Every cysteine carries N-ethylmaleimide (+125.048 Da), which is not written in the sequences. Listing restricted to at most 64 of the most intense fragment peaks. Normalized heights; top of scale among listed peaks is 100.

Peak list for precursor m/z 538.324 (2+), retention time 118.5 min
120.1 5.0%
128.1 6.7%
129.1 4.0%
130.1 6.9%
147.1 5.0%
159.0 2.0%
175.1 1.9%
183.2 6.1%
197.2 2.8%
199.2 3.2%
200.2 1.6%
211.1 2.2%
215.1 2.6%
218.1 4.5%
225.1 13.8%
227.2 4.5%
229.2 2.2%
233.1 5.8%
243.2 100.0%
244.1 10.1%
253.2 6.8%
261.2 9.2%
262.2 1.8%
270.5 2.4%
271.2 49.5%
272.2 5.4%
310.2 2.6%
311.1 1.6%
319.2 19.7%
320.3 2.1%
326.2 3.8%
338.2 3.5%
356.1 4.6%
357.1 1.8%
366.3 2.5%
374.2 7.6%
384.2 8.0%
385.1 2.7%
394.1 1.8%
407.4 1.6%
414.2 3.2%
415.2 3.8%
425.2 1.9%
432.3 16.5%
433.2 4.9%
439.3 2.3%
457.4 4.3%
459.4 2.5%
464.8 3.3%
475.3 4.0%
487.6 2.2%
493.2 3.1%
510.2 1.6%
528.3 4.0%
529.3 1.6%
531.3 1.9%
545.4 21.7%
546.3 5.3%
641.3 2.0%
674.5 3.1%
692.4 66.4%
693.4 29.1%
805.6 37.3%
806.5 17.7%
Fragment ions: y1 = 147.1 | y2 = 218.1 | y3 = 319.2 | y4 = 432.3 | y5 = 545.4 | y6 = 692.4 | y7 = 805.6 | b2 = 271.2 | b3 = 384.2 | b4 = 531.3 | y4-H2O = 414.2 | y5-NH3 = 528.3 | y6-H2O = 674.5 | b2-H2O = 253.2 | b3-H2O = 366.3 | a2 = 243.2 | Imm-F = 120.1 | b3 isotope = 385.1 | y4 isotope = 433.2 | y5-NH3 isotope = 529.3 | y5 isotope = 546.3 | y6 isotope = 693.4 | y7 isotope = 806.5
Possible identities: {"(ac)-DLLFILTAK": 0.75}
Measured neutral mass: 1074.633 Da

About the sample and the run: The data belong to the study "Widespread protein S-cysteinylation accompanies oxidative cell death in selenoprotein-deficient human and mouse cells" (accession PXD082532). Species in the dataset: Homo sapiens and Mus musculus. Sample details: extract: in-gel tryptic digest. The proteins were cleaved with trypsin. MS instrument: Orbitrap Fusion Lumos | fragmentation: HCD. Fragment masses are of low resolution, good to about 0.5 m/z.